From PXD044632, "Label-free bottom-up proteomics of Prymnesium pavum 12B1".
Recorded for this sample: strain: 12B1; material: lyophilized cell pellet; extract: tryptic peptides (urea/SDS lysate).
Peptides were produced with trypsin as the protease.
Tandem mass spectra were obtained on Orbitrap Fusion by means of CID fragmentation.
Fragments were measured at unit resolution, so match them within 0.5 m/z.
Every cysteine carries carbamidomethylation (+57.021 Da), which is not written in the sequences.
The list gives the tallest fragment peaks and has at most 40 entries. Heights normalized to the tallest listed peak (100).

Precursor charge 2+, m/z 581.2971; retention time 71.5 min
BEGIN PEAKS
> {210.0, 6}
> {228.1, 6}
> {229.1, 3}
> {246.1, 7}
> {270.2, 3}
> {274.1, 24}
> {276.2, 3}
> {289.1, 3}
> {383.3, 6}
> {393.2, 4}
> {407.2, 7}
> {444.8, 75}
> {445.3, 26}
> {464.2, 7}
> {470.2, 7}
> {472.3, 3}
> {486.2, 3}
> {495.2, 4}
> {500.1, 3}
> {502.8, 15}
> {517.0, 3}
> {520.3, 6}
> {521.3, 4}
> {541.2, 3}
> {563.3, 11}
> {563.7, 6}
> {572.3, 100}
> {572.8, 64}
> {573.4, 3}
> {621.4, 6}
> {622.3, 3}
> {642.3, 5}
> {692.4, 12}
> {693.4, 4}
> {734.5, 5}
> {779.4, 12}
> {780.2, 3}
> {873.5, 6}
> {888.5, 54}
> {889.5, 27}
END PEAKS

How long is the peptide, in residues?
11 amino acid residues.

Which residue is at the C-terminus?
Arginine, written R.

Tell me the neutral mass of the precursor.
Neutral mass = 2 × (m/z − 1.00728) = 1160.580 Da.

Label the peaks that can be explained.
276.2: y2, 407.2: y3, 520.3: y4, 621.4: y5, 692.4: y6, 888.5: y8, 444.8: y8²⁺, 274.1: b3, 470.2: b5, 541.2: b6, 642.3: b7, 246.1: a3, 572.3: prec-H2O²⁺, 622.3: y5 isotope, 693.4: y6 isotope, 889.5: y8 isotope

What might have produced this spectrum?
1) DGTPVATLMTR, 99%

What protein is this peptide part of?
Urease (AB1Y20_023302, A0AB34JCS5), residues 49 to 59.

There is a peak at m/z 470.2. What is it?
The peak at m/z 470.2 is assigned to b5, which represents the first 5 residues (DGTPV), charge 1+.

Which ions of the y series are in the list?
y2, y3, y4, y5, y6 and y8.